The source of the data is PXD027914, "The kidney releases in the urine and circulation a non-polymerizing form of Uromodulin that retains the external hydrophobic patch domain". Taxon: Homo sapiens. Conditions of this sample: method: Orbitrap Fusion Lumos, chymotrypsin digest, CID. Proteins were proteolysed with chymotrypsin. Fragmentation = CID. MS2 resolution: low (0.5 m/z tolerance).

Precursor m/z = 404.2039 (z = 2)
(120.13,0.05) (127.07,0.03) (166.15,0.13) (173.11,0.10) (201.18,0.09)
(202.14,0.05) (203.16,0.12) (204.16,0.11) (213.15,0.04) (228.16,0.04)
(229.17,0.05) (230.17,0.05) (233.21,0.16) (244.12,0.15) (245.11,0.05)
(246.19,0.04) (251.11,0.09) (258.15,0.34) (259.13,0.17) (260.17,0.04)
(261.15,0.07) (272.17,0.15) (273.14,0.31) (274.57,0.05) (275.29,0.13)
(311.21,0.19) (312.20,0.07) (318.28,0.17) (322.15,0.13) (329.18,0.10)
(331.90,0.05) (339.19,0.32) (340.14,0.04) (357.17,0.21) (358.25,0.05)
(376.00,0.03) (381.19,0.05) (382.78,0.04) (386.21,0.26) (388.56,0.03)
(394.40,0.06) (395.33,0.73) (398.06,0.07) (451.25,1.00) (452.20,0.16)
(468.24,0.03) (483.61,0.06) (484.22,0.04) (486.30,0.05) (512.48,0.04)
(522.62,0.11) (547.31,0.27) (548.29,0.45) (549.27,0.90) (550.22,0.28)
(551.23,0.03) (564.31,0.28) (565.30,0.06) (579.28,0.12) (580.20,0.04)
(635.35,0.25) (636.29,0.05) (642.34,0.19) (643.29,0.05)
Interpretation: GDALERF, firm, 99%
PTMs: none | Explained intensity: 47% | Cleavages seen: 5 of 6 | Neutral mass: 806.393 Da | Order not shown by the fragments: G1-D2
Labelled peaks:
  120.13 F immonium
  166.15 y1
  173.11 b2
  244.12 b3
  318.28 y5 2+
  322.15 y2
  329.18 a4
  339.19 b4-H2O
  357.17 b4
  358.25 b4 M+1
  395.33 prec-H2O 2+
  451.25 y3
  452.20 y3 M+1
  468.24 b5-H2O
  486.30 b5
  547.31 y4-NH3
  564.31 y4
  565.30 y4 M+1
  635.35 y5
  636.29 y5 M+1
  642.34 b6
  643.29 b6 M+1